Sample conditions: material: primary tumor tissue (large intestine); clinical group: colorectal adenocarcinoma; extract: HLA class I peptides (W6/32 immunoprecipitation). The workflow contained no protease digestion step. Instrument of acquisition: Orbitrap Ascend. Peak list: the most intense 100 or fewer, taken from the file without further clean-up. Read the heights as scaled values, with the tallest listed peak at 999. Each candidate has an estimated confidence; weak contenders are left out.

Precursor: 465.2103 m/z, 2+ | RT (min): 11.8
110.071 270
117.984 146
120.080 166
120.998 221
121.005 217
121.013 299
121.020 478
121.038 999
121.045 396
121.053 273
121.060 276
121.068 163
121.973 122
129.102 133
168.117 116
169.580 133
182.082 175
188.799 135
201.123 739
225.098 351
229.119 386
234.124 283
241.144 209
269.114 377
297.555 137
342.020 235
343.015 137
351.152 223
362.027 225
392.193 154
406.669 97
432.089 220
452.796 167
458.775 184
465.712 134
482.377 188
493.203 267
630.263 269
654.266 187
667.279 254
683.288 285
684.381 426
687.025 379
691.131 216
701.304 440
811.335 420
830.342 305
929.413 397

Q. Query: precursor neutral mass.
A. It is 928.406 Da, since (m/z − 1.00728) × 2 gives that value.

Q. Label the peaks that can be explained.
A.
H immonium	110.071
y1	182.082
a2	201.123
b2	229.119
y2	269.114
y6^2	351.152
y7-H2O^2	406.669
y4	493.203
y5	630.263
y6-H2O	683.288
y6	701.304
y7	830.342
p	929.413

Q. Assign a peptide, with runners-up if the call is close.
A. VEAHSHSY [0.99]

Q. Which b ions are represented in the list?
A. b2.

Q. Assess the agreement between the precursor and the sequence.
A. The expected m/z is 465.2092, making the error +2.3 ppm.